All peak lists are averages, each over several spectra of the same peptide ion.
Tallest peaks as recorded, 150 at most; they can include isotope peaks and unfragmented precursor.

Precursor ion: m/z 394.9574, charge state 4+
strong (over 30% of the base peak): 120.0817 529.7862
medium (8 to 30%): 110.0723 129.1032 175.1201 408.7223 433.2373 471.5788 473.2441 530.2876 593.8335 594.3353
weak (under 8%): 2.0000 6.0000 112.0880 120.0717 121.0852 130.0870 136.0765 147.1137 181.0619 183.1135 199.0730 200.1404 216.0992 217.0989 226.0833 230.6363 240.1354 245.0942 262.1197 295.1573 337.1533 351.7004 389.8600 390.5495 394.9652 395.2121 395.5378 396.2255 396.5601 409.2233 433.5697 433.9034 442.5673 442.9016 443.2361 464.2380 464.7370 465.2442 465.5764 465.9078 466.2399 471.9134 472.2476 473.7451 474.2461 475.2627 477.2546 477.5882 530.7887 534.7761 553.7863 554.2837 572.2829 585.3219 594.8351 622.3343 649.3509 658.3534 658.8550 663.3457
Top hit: FNEKLENIERER
How sure: firm
Other contenders: nothing close
Modifications: none | Formula: C67H109N21O23 | Theoretical neutral mass: 1575.8005 Da | Intensity explained: 63% | Backbone bonds with an ion: 10 of 11 | Species: Escherichia coli | Order not shown by the fragments: R10-E11
Interpreted peaks: 175.1201 y1, 230.6363 y3++, 295.1573 y4++, 351.7004 y5++, 408.7223 y6++, 473.2441 y7++, 529.7862 y8++, 593.8335 y9++, 658.3534 y10++, 477.2546 y11+++, 262.1197 b2, 572.2829 y4-NH3, 464.2380 y7-H2O++, 585.3219 y9-NH3++, 649.3509 y10-H2O++, 245.0942 b2-NH3, 394.9652 prec++++, 112.0880 imm R-NH3, 120.0817 imm F, 121.0852 imm F iso1, 409.2233 y6++ iso1, 464.7370 y7-H2O++ iso1, 465.2442 y7-H2O++ iso2, 473.7451 y7++ iso1, 474.2461 y7++ iso2, 477.5882 y11+++ iso1, 530.2876 y8++ iso1, 530.7887 y8++ iso2, 594.3353 y9++ iso1, 594.8351 y9++ iso2, 658.8550 y10++ iso1

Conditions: The sample was obtained from Escherichia coli. The experiment used HCD for fragmentation.